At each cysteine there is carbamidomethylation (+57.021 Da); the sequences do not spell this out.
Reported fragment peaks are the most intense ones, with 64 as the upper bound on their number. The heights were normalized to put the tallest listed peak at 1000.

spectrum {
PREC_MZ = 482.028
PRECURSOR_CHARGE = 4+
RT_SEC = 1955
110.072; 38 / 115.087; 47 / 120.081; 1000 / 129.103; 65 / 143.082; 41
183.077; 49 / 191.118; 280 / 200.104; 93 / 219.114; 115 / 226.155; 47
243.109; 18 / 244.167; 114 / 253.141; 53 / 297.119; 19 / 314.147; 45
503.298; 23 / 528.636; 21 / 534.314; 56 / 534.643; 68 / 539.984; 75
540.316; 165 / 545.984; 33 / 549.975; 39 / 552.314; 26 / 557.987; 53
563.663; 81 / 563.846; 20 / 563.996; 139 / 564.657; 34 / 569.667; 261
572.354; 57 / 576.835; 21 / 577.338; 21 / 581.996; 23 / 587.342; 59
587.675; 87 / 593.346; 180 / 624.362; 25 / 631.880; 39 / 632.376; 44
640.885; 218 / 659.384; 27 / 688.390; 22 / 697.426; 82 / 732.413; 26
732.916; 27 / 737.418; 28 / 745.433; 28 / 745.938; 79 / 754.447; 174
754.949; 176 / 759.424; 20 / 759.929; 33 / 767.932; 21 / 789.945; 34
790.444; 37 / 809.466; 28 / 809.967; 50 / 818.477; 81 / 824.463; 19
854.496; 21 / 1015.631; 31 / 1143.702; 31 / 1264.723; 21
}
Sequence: FAAQNLHQNLIRKFPK
P(correct): 99%
Lower-ranked matches: none in contention
Chemical formula: C89H141N27O21; Theoretical neutral mass: 1924.0795 Da; Protein match: Integrin-linked kinase-associated serine/threonine phosphatase 2C (ILKAP, Q9H0C8); Location: 162-177; Organism: Homo sapiens; Measured neutral mass: 1924.083 Da
Peak labels:
244.17 → y2
1143.70 → y9
572.35 → y9^2
640.89 → y10^2
697.43 → y11^2
754.45 → y12^2
503.30 → y12^3
818.48 → y13^2
545.98 → y13^3
569.67 → y14^3
593.35 → y15^3
219.11 → b2
767.93 → b13^2
129.10 → y1-H2O
226.16 → y2-H2O
563.85 → y9-NH3^2
632.38 → y10-NH3^2
745.94 → y12-NH3^2
809.97 → y13-NH3^2
759.42 → b13-NH3^2
191.12 → a2
115.09 → AA-CO internal
143.08 → AA internal
200.10 → AQ internal
243.11 → QN internal
314.15 → AQN internal
110.07 → imm H
120.08 → imm F
754.95 → y12^2 M+1
759.93 → b13-NH3^2 M+1

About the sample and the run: The sample was sourced from Homo sapiens. Protease: trypsin. Frag. method: HCD.